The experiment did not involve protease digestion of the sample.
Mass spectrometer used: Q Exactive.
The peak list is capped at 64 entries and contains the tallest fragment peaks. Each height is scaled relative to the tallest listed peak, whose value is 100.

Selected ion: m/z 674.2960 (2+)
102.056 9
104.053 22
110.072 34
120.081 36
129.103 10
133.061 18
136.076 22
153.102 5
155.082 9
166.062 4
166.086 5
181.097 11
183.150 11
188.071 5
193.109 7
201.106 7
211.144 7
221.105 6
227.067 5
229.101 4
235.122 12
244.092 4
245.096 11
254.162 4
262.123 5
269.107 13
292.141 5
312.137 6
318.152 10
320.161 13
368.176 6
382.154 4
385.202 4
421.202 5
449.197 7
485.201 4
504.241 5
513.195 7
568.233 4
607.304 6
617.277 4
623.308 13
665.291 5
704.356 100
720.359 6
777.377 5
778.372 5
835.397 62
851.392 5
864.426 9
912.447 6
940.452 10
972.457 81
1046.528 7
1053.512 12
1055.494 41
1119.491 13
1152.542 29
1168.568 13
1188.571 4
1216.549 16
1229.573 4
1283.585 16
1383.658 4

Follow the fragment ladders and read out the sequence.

Since the precursor at m/z 674.2960 has charge 2+, its neutral mass is 1346.577 Da.

y ladder from the C-terminus, baseline water + proton = 19.018:
y1 166.086: +147.068 = F
y3 320.161: +154.075 = tentatively G + P, order unknown
y5 607.304: +287.143 = tentatively M + R, or T + W, order unknown
y6 704.356: +97.052 = P
y7 835.397: +131.041 = M
y8 972.457: +137.060 = H
y9 1119.491: +147.034 = M(+15.99)
y10 1216.549: +97.058 = P
Step from the final y ion to the whole peptide (MH+): 131.04 = M

b series, N-terminal residue first, counted from a proton (1.007):
b2 229.101: +228.094 = tentatively D + L/I, or E + V, or M + P, or N + N, order unknown
b4 513.195: +284.094 = tentatively H + M(+15.99), order unknown

Reading, N- to C-terminus: MPM(+15.99)HMP(287.143 Da)(154.075 Da)F (unresolved stretches are given as masses).

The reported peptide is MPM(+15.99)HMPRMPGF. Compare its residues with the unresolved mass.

287.143: RM, 287.142 by calculation
154.075: PG, 154.074 by calculation
The peptide's calculated mass is 1346.576 Da.

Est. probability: 0.98
Annotation: imm M (104.05) | imm H (110.07) | imm F (120.08) | int PG (155.08) | y(1) (166.09) | a(2) (201.11) | b(2) (229.10) | int PM(+15.99) (245.10) | int PR (254.16) | int HM (269.11) | b(3)-64 (312.14) | y(3) (320.16) | int PM(+15.99)H (382.15) | int MPR (385.20) | b(7)^2 (449.20) | a(4) (485.20) | b(4) (513.20) | y(5) (607.30) | p-18^2 (665.29) | y(6) (704.36) | y(7) (835.40) | y(8) (972.46) | y(9)-64 (1055.49) | y(9) (1119.49) | y(10)-64 (1152.54) | y(10) (1216.55)